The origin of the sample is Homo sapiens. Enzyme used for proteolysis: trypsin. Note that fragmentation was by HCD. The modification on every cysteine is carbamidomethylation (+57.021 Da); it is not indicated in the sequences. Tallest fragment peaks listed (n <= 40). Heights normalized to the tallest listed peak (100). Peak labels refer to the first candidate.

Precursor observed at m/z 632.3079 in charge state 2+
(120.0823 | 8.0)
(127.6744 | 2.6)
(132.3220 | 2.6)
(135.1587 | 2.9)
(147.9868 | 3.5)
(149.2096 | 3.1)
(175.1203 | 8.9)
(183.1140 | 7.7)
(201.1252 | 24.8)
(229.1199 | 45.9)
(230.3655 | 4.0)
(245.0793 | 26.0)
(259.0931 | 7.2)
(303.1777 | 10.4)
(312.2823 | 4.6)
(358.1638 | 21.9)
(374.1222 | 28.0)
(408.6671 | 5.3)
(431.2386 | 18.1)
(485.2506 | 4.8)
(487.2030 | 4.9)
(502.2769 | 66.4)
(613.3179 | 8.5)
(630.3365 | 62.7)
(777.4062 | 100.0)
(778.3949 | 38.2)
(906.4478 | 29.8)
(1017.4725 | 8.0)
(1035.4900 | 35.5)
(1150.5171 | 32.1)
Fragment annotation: 175.1203 [y1] | 303.1777 [y2] | 431.2386 [y3] | 502.2769 [y4] | 630.3365 [y5] | 777.4062 [y6] | 906.4478 [y7] | 1035.4900 [y8] | 1150.5171 [y9] | 229.1199 [b2] | 358.1638 [b3] | 487.2030 [b4] | 485.2506 [y4-NH3] | 1017.4725 [y8-H2O] | 201.1252 [a2] | 245.0793 [internal DE] | 259.0931 [internal EE] | 374.1222 [internal DEE] | 120.0823 [immonium F]
Candidate: LDEEFQAQQR (secure, 99%)
Chemical formula: C53H82N16O20; Monoisotopic mass: 1262.5891 Da; Precursor mass error: +9.6 ppm; Explained intensity: 87%; Bonds covered: 9 of 9; Protein match: Tigger transposable element-derived protein 4 (TIGD4, Q8IY51); Location: 272-281; Protein's organism: Homo sapiens